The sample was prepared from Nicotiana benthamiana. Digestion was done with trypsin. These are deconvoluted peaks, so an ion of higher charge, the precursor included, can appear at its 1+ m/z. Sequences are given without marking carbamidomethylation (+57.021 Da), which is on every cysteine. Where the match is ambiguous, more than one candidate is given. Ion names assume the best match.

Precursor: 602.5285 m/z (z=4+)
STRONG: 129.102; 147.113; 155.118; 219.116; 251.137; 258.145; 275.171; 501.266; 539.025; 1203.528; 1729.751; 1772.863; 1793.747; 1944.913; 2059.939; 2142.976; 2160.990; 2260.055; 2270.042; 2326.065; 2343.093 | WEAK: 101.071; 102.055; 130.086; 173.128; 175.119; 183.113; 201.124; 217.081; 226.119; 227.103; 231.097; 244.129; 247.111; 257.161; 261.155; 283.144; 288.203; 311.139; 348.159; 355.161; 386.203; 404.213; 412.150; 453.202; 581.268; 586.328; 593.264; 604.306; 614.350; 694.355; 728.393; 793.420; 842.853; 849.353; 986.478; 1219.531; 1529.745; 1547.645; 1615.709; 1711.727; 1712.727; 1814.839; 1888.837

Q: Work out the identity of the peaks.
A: 101.071 immonium Q; 102.055 immonium E; 129.102 y1-H2O; 130.086 y1-NH3; 147.113 y1; 173.128 int VT-CO; 183.113 b2-CH4SO; 201.124 int VT; 217.081 int TD; 219.116 a2; 227.103 int PE; 231.097 int TE; 244.129 int DK; 247.111 b2; 251.137 y4^2; 257.161 y2-H2O; 258.145 y2-NH3; 275.171 y2; 348.159 b3; 355.161 int PEQ; 386.203 y3-H2O; 404.213 y3; 501.266 y4; 614.350 y5; 728.393 y6; 986.478 y8; 1529.745 y13; 1615.709 b15-CH4SO; 1729.751 b16-CH4SO; 1772.863 y15; 1793.747 b16; 1888.837 b17-H2O; 1944.913 y17; 2059.939 y18; 2142.976 y19-H2O; 2160.990 y19; 2260.055 y20

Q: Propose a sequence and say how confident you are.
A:
#1 M(+15.99)VTDGDDKANKTEEENIPEQK (99%)

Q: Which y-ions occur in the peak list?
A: y1, y2, y3, y4, y5, y6, y8, y13, y15, y17, y18, y19 and y20.

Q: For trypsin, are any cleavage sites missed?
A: The missed-cleavage count is 2, with no cut after K8 and K11.

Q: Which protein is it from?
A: U2 small nuclear ribonucleoprotein A' (LOC104239324, A0A1U7XZ35, Nicotiana sylvestris), residues 258 to 278; number of other genes with the same peptide: 1.